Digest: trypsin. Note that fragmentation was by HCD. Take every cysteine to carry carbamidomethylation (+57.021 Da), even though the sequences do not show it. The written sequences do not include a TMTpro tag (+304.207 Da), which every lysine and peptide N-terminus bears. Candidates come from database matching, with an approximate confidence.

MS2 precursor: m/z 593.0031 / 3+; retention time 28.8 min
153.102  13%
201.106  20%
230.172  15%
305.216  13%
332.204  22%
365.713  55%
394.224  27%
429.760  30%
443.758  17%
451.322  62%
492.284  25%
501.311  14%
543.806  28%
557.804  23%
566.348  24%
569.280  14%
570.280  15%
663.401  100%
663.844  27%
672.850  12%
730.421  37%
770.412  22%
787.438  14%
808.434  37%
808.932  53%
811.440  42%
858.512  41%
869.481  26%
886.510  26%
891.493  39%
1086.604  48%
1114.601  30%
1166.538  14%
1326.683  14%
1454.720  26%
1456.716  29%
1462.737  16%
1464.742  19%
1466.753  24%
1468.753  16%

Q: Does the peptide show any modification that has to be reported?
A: No, there is none to report.

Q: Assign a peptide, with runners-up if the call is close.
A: GRPDGVPMPDK
Posterior probability: 99%
Other possibilities: n/a

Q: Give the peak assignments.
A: whole tag at 305.216, y3^2 at 332.204, b4^2 at 365.713, b5^2 at 394.224, b6^2 at 443.758, y1 at 451.322, b7^2 at 492.284, b2-NH3 at 501.311, b8^2 at 557.804, y2 at 566.348, y3 at 663.401, b10^2 at 663.844, b4 at 730.421, b5-NH3 at 770.412, b5 at 787.438, a6 at 858.512, b6-NH3 at 869.481, b6 at 886.510, y5 at 891.493, a8 at 1086.604, b8 at 1114.601, b10 at 1326.683

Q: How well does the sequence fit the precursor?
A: The calculated m/z is 593.0023, so the error is +1.4 ppm.

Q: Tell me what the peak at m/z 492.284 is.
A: The identity of the m/z 492.284 peak is b7^2: the first 7 residues (GRPDGVP), charge 2+.

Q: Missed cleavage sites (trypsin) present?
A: Zero missed sites.

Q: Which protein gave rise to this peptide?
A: Phosphoglycerate kinase 1 (PGK1, P00558), residues 65 to 75; it is shared, with other genes numbering 1.